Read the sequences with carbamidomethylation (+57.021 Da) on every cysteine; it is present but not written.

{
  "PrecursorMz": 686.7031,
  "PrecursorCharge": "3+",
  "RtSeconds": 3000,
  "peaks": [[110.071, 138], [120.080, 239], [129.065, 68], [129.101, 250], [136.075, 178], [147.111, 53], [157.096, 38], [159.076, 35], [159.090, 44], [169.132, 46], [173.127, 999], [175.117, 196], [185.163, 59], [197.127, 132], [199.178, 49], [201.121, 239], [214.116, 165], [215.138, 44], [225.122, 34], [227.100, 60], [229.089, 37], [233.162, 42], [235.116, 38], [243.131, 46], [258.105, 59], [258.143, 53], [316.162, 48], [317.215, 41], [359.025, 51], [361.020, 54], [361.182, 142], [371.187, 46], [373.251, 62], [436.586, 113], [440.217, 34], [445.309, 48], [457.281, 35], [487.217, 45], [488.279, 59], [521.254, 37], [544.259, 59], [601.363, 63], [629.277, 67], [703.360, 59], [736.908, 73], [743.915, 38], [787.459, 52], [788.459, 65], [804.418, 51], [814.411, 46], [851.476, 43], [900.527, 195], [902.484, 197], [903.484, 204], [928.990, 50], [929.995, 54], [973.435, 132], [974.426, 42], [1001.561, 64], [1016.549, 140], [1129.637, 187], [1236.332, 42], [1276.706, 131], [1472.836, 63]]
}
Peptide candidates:
- TVGVN(deam)NPVFLLDEVDKLGK (confidence 0.40)
- TVGVNN(deam)PVFLLDEVDKLGK (confidence 0.30)
- TVGVNNPVFLLDEVDKLGK isolated at M+1 (confidence 0.30)
Fragment ions (first sequence): 120.080 [imm F]; 129.101 [y1-H2O+]; 147.111 [y1+]; 157.096 [int VG]; 169.132 [int PV-CO]; 173.127 [a2+]; 197.127 [int PV]; 201.121 [b2+]; 258.143 [b3+]; 317.215 [y3+]; 371.187 [int VGVN(deam)]; 445.309 [y4+]; 736.908 [y13++]; 903.484 [y8+]; 1016.549 [y9+]; 1129.637 [y10+]; 1276.706 [y11+]; 1472.836 [y13+]

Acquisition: Sample from Homo sapiens. The proteins were cleaved with trypsin. Fragmented by HCD.